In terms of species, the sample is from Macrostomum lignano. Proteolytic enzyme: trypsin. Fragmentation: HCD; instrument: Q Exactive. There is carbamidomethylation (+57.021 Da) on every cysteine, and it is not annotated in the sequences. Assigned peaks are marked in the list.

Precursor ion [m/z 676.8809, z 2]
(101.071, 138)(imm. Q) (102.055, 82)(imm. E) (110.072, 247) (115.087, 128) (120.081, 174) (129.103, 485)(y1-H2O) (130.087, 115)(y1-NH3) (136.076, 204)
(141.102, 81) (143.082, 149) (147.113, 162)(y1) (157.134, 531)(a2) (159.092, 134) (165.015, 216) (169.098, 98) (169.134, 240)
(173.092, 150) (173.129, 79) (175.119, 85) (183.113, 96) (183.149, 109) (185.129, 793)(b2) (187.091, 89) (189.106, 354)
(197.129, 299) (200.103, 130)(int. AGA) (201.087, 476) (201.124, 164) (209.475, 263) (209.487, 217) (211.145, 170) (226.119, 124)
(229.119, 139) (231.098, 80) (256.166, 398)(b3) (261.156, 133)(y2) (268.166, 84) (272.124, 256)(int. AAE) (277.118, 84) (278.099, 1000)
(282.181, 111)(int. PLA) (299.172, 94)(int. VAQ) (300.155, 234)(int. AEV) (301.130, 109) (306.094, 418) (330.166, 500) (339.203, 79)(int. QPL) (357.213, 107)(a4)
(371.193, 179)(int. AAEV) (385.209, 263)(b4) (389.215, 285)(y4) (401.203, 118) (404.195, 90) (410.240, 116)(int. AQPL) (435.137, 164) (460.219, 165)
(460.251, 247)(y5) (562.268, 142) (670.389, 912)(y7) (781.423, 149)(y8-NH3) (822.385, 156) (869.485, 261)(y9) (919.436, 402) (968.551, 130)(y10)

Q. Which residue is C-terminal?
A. K, that is, lysine.

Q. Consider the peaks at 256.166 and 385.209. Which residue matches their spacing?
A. A difference of 129.043 is observed; it matches glutamate (E), residue mass 129.043.

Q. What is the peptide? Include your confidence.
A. LAAEVAQPLAGANK
Match confidence: 99%